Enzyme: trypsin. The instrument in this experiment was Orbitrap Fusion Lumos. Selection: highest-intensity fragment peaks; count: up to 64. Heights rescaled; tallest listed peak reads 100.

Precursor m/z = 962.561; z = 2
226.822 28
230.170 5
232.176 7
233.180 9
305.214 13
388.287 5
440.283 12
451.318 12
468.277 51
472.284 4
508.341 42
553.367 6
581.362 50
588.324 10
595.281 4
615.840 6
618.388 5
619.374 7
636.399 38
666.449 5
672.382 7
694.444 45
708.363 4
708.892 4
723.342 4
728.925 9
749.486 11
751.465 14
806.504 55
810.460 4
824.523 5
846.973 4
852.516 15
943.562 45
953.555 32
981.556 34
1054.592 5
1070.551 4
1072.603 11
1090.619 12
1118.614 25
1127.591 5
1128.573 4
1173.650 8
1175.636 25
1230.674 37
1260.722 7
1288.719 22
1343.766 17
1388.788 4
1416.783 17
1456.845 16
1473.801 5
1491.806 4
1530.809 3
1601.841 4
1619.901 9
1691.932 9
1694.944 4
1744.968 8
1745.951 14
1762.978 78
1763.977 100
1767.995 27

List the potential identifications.
(tmtpro)-YLLGTEHGIQGK(tmtpro) (99%)

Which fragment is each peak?
806.50: y5
468.28: b1
581.36: b2
694.44: b3
943.56: y6
508.34: y2
636.40: y3
1230.67: y9
981.56: b6
953.56: precursor-H2O++
1175.64: b8
1118.61: b7
1288.72: b9
1343.77: y10
1416.78: b10
1456.85: y11
852.52: b5
751.47: b4
305.21: whole tag
1090.62: a7
451.32: y1
440.28: a1
1072.60: y7
749.49: y4
588.32: b8++
728.93: y11++
1173.65: y8
619.37: y3-NH3
672.38: y10++
1260.72: a9
615.84: y9++
553.37: a2
824.52: a5
1473.80: b11
666.45: a3
1054.59: y7-H2O
618.39: y3-H2O
472.28: y6++
1388.79: a10
708.89: b10++

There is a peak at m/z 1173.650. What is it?
m/z 1173.650: y8, the last 8 residues (TEHGIQGK), charge 1+.

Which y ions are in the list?
y1, y2, y3, y4, y5, y6, y7, y8, y9, y10 and y11.

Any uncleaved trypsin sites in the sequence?
Zero.